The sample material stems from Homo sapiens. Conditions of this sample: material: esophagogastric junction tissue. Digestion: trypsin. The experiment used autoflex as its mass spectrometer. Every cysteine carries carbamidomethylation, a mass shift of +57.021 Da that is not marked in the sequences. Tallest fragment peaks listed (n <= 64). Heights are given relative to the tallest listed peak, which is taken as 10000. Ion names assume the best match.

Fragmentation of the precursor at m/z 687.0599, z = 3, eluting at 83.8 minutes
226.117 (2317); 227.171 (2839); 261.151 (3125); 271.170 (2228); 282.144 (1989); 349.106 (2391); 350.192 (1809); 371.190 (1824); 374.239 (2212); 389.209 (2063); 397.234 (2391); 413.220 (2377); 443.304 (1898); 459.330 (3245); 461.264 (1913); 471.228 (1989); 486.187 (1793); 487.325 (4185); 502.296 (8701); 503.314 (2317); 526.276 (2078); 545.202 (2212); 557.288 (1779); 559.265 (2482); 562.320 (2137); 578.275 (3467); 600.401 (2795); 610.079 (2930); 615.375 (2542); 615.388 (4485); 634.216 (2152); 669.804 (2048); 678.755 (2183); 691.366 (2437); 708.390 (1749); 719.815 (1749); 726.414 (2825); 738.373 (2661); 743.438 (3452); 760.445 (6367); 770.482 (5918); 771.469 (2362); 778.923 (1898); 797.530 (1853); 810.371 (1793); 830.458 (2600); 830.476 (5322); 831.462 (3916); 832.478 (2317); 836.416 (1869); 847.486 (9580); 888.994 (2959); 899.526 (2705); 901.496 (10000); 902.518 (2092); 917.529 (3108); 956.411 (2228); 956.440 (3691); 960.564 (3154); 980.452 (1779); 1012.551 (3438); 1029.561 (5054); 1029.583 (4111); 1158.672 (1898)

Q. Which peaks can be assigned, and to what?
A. {"y(2) +NK": 261.151, "y(3) +Q": 389.209, "y(4) +L": 502.296, "y(5) +I": 615.388, "y(6) +Q": 743.438, "y(7) +S": 830.476, "y(8) +A": 901.496, "y(9) +Q": 1029.561, "b(2) +LL": 227.171, "b(4) +LF": 487.325, "b(5) +L": 600.401, "b(8) +STE": 917.529, "b(10) +LQ": 1158.672, "y(6)-NH3": 726.414, "y(9)-NH3": 1012.551, "b(7)-H2O": 770.482, "b(8)-H2O": 899.526, "a(4)": 459.330, "ELQ internal": 371.190, "LLF internal": 374.239}

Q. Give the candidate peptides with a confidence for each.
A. LLLFLSTELQASQILQNK (prob. 99%)

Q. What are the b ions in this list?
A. b2, b4, b5, b8 and b10.